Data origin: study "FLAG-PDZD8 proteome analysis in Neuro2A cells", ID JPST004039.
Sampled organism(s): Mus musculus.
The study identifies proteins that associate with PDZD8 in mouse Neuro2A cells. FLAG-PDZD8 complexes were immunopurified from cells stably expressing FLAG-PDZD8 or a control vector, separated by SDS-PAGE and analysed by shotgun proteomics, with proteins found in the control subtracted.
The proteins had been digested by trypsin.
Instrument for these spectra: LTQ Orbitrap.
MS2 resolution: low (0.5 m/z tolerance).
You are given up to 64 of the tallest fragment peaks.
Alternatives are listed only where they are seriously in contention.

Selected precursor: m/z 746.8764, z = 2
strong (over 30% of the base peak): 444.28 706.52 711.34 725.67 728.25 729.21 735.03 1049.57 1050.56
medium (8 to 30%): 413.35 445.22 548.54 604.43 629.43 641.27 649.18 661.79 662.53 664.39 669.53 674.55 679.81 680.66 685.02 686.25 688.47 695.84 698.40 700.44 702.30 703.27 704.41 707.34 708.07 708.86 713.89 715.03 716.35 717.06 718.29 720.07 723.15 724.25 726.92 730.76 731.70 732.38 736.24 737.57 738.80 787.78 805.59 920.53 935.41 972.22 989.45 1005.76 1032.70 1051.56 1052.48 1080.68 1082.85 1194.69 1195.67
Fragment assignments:
444.28	y4
706.52	y6 +FD
805.59	y7 +V
920.53	y8 +D
1080.68	y9 +C(+57.02)
1194.69	y10 +N
413.35	b4
688.47	b6 +C(+57.02)D
1049.57	b9 +VFD
445.22	y4 M+1
1050.56	b9 M+1
1195.67	y10 M+1
Shortlist:
1) GLKNC(+57.02)DVFDPVTK: 0.99
Chemical formula: C65H105N17O21S; Mass error: -0.6 ppm; Intensity explained: 27%; Cleavages seen: 6 of 12; Source protein: Influenza virus NS1A-binding protein homolog (Ivns1abp, Q920Q8); Position in protein: 478-490; Protein's organism: Mus musculus; Precursor neutral mass: 1491.738 Da; Order not shown by the fragments: G1-K3, F8-D9, P10-K13